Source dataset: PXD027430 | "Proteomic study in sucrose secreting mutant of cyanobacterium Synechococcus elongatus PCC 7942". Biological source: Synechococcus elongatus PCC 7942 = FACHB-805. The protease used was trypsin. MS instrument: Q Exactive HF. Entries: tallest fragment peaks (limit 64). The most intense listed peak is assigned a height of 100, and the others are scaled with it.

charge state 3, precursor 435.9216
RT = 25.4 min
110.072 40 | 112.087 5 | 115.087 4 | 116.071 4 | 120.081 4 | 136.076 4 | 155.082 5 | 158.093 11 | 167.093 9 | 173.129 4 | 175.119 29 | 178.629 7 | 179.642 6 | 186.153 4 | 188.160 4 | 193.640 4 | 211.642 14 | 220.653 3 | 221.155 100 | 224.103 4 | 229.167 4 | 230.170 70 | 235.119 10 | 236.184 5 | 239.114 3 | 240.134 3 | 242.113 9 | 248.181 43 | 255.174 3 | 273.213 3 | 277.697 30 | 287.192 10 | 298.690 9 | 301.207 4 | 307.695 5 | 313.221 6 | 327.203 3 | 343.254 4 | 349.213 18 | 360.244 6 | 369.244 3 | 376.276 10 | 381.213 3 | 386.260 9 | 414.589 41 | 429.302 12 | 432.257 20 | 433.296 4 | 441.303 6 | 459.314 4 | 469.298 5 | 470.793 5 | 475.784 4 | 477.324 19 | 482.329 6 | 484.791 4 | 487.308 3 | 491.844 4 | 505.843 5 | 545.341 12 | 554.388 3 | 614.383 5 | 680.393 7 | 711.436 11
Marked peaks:
- y1+ +R, 175.119
- y4+ +GTV, 432.257
- y5+ +I, 545.341
- b1++ +(+229.16)-R, 193.640
- b4++ +LM(+15.99)D, 381.213
- y1-NH3+, 158.093
- b2-NH3+, 482.329
- prec-CH4SO+++, 414.589
- R-NH3 immonium, 112.087
- whole tag, 230.170
Assignment: (+229.16)-RLM(+15.99)DIGTVR, probability 85%
Molecular formula: C52[13C]4H101N16[15N]O16S; Mass error: -0.6 ppm; Bonds covered: 4 of 8; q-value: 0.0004